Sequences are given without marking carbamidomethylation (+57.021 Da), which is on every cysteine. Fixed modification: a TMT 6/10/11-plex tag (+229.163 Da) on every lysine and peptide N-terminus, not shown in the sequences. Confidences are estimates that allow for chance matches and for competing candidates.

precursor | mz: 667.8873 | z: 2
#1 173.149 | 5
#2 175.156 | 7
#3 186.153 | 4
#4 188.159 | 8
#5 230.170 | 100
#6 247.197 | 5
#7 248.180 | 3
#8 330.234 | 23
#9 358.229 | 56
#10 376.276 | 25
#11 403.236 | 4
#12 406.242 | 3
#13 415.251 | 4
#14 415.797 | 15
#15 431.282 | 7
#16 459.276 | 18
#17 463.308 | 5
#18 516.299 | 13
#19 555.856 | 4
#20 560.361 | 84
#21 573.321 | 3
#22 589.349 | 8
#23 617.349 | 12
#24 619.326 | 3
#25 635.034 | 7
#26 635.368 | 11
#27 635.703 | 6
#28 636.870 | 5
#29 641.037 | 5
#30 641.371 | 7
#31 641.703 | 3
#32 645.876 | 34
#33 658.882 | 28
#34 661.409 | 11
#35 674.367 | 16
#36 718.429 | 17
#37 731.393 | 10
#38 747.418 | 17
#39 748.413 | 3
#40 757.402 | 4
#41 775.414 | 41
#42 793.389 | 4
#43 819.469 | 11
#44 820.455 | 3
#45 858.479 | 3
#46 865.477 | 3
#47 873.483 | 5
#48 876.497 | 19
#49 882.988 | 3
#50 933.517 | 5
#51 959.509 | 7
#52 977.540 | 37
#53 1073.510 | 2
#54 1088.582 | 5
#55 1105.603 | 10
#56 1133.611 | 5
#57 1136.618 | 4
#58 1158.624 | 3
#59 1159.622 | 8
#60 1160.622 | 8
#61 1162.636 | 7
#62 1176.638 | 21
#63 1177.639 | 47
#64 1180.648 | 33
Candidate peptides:
1) QTGTGTPSK (confidence 0.99)
PTMs: only the fixed ones | Calculated mass: 1333.7607 Da | Mass error: -0.5 ppm | Share of listed intensity explained: 60% | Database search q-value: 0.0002 | Neutral mass: 1333.760 Da
Labelled peaks:
* 376.276 = y1
* 463.308 = y2
* 560.361 = y3
* 661.409 = y4
* 718.429 = y5
* 876.497 = y7
* 977.540 = y8
* 358.229 = b1
* 459.276 = b2
* 516.299 = b3
* 617.349 = b4
* 674.367 = b5
* 775.414 = b6
* 757.402 = b6-H2O
* 330.234 = a1
* 431.282 = a2
* 589.349 = a4
* 747.418 = a6
* 658.882 = parent-H2O++
* 230.170 = whole tag

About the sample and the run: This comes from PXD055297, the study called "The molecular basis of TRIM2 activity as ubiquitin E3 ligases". Organisms in this study: Homo sapiens and Mus musculus. Sample details: method: TMT isobaric labelling, high pH reversed-phase fractionation, nanoLC-MS/MS DDA; fraction: fraction 10. The proteins had been digested by trypsin. Fragmentation by HCD.